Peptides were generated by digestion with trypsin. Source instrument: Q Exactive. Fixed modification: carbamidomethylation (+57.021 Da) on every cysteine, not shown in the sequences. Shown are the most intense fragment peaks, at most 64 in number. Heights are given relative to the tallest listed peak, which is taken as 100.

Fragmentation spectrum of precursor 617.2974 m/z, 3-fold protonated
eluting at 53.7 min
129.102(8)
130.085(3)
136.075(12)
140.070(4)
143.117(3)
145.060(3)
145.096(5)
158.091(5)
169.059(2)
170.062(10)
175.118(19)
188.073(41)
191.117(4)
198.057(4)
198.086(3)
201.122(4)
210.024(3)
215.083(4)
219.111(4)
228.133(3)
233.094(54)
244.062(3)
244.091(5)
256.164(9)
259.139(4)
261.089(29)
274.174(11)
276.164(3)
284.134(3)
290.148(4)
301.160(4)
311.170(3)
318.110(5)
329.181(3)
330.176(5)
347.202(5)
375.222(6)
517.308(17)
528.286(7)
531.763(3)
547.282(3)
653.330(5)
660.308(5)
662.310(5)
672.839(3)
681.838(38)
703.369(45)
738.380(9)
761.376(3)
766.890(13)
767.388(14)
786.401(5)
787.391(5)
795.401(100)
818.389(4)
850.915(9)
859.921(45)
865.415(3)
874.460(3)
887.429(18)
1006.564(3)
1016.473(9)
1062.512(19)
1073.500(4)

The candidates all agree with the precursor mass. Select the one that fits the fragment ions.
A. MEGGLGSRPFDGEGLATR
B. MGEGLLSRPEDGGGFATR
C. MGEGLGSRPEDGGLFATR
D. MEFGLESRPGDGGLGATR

Best fit: A

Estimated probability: 0.99
Peak annotations: 145.060 = int GS; 158.091 = y1-NH3; 175.118 = y1; 228.133 = int GGL; 233.094 = a2; 244.091 = int EGG; 259.139 = y2-NH3; 261.089 = b2; 276.164 = y2; 301.160 = int GSR; 318.110 = b3; 330.176 = y3-NH3; 347.202 = y3; 517.308 = y5; 531.763 = y10++; 653.330 = y12++; 672.839 = y13-H2O++; 681.838 = y13++; 703.369 = y7; 738.380 = y14++; 766.890 = y15++; 767.388 = y15++ 13C; 786.401 = y16-H2O++; 795.401 = y16++; 818.389 = y8; 850.915 = y17-H2O++; 859.921 = y17++; 1062.512 = y10